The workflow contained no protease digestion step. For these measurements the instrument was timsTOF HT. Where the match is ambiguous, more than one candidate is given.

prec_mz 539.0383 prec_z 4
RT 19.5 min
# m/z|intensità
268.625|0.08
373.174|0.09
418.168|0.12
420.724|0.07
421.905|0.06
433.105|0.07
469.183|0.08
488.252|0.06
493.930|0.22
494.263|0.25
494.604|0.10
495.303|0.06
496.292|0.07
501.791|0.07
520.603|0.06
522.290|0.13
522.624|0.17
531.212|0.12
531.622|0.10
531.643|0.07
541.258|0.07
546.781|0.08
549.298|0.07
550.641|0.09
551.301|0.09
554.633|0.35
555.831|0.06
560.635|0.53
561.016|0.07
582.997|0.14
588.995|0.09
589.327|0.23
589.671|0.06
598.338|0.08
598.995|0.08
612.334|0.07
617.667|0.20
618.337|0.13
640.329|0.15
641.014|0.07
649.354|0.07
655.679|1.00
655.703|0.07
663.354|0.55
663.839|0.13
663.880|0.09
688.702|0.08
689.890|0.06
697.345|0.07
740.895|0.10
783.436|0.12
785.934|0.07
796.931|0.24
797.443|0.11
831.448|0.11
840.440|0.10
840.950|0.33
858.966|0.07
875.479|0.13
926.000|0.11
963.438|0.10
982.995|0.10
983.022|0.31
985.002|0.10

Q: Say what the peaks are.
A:
- 640.329: y13++
- 268.625: b4++
- 501.791: b8++
- 663.354: b11++
- 493.930: b13+++
- 796.931: b14++
- 531.622: b14+++
- 840.440: b15++
- 560.635: b15+++
- 983.022: b18++
- 655.679: b18+++
- 688.702: b19+++
- 831.448: b15-H2O++
- 373.174: internal SIGD
- 494.263: b13+++ isotope

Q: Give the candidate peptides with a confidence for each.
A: SEYRPKIKGEHPGLSIGDVA
Assignment confidence: 99%
Lower-ranked matches: none

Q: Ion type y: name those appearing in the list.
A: y13.

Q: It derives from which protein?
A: High mobility group protein B1 (Hmgb1, P63158), residues 107 to 126.

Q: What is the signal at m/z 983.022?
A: Peak at m/z 983.022, assigned b18++: the first 18 residues (SEYRPKIKGEHPGLSIGD), charge 2+.

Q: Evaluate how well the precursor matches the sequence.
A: The expected m/z is 539.0392, making the error -1.7 ppm.